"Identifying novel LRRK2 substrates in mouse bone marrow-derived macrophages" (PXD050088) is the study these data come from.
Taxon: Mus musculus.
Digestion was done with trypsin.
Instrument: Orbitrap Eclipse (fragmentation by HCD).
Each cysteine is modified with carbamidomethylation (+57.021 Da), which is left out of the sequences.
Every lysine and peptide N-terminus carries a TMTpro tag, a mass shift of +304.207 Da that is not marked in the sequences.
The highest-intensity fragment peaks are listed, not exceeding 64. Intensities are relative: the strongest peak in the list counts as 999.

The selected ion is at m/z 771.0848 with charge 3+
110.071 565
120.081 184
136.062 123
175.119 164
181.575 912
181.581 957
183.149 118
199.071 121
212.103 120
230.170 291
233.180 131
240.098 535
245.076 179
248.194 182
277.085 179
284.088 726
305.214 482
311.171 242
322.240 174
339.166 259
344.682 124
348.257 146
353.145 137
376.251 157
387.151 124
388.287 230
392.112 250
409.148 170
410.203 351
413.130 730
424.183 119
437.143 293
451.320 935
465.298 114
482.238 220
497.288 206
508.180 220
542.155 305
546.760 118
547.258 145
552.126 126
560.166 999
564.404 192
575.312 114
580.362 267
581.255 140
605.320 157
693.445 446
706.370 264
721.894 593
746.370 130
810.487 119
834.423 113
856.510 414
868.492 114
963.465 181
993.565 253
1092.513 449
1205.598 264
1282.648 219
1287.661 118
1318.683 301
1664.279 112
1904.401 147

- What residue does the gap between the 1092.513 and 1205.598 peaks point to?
  A residue mass of 113.084, that of leucine or isoleucine (L/I), matches the observed gap of 113.085.

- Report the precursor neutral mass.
  Using (m/z − 1.00728) × 3, the mass is 2310.233 Da.

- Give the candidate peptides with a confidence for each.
  DNATQEEILHYLEK
P(correct): 99%

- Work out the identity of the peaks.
  110.071 [H immonium], 305.214 [whole tag], 387.151 [int(QEE)], 451.320 [y1], 497.288 [y5++], 580.362 [y2], 605.320 [b3], 693.445 [y3], 706.370 [b4], 834.423 [b5], 856.510 [y4], 963.465 [b6], 993.565 [y5], 1092.513 [b7], 1205.598 [b8], 1318.683 [b9]